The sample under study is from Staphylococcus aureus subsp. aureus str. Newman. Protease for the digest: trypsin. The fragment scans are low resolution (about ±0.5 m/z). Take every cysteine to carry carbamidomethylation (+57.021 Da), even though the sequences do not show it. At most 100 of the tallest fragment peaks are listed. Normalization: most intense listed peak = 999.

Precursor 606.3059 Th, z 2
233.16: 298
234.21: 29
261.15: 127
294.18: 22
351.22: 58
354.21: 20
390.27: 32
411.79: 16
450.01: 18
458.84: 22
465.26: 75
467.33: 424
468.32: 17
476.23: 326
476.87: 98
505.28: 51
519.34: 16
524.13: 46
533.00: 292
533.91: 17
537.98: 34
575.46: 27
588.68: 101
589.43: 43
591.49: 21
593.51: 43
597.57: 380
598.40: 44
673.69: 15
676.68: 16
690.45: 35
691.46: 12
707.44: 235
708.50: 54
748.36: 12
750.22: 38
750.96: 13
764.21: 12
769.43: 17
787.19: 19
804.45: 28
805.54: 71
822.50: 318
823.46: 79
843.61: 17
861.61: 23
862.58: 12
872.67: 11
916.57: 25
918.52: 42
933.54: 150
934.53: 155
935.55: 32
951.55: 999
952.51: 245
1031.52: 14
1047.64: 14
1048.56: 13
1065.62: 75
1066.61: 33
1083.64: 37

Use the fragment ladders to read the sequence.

For precursor m/z 606.3059 and charge 2+: neutral mass 1210.597 Da.

y ions: C-terminus first, starting mass water plus a proton (19.018):
y2 294.18: +275.16 = a mass that would fit C(+57.02) + D, or F + K/Q, or K/Q + M(+15.99)
y3 351.22: +57.04 = G
y4 465.26: +114.04 = N
y5 593.51: +128.25 = K/Q
y6 707.44: +113.93 = N
y7 822.50: +115.06 = D
y8 951.55: +129.05 = E
What remains between the final y ion and the whole peptide (MH+)? 260.05 = a mass that would fit E + M, or F + L/I, or L/I + M(+15.99), or P + Y

b ladder (N-terminus first), start = proton (1.007):
b2 261.15: +260.14 = a mass that would fit E + M, or F + L/I, or L/I + M(+15.99), or P + Y
b3 390.27: +129.12 = E
b4 505.28: +115.01 = D
b? 861.61: +356.33 = an open gap
b? 918.52: +56.91 = G
b? 1065.62: +147.10 = F
MH+ - H2O - last b ion: 127.97 = K/Q

Sequence with mass gaps: (260.14 Da)EDN(K/Q)NGF(K/Q).

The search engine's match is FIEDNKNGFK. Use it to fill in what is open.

260.14 Da is FI, whose residues add up to 260.152.
The whole peptide comes to 1210.598 Da, against 1210.597 measured.

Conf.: 0.99
Fragment matches: 233.16 a2; 261.15 b2; 294.18 y2; 351.22 y3; 354.21 y6++; 390.27 b3; 465.26 y4; 467.33 y8-H2O++; 476.23 y8++; 505.28 b4; 533.00 y9++; 575.46 y5-H2O; 593.51 y5; 597.57 p-H2O++; 690.45 y6-NH3; 691.46 y6-NH3 M+1; 707.44 y6; 708.50 y6 M+1; 804.45 y7-H2O; 822.50 y7; 823.46 y7 M+1; 861.61 b7; 862.58 b7 M+1; 918.52 b8; 933.54 y8-H2O; 934.53 y8-NH3; 935.55 y8-NH3 M+1; 951.55 y8; 952.51 y8 M+1; 1065.62 b9; 1066.61 b9 M+1